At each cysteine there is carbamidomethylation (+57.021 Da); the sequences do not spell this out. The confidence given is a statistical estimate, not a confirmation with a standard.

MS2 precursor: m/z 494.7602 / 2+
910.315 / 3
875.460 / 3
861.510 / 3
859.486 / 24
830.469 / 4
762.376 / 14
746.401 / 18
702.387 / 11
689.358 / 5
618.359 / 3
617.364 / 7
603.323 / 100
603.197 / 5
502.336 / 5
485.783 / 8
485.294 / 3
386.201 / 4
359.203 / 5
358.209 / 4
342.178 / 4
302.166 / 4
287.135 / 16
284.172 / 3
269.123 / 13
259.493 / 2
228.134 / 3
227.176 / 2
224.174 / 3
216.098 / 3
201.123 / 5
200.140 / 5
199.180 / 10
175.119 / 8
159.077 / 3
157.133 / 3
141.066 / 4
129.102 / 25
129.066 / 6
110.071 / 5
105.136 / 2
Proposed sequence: ASQVPFPSR [98%]
Molecular formula: C44H69N13O13; Calculated mass: 987.5138 Da; Bonds covered: 5 of 8; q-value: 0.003; Measured neutral mass: 987.506 Da; Termini: one end was not made by the enzyme
Peak annotations: 603.323 (y_5); 287.135 (b_3); 269.123 (b_3-H2O); 702.387 (y_6); 175.119 (y_1); 359.203 (y_3); 200.140 (QV-CO internal); 342.178 (y_3-NH3); 358.209 (a_4); 386.201 (b_4); 141.066 (b_2-H2O); 302.166 (y_5++); 216.098 (SQ internal); 159.077 (b_2); 228.134 (QV internal)

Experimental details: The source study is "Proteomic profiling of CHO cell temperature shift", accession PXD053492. The sample analysed here came from Cricetulus griseus. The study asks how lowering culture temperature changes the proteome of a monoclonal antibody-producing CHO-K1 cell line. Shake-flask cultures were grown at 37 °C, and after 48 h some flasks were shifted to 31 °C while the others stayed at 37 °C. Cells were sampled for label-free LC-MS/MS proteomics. Recorded for this sample: strain: CHO-K1 (monoclonal antibody producing); material: cells; medium: SFM-II; treatment: 37 °C (no shift). Enzyme: trypsin. Fragmentation: HCD; instrument: Orbitrap Eclipse.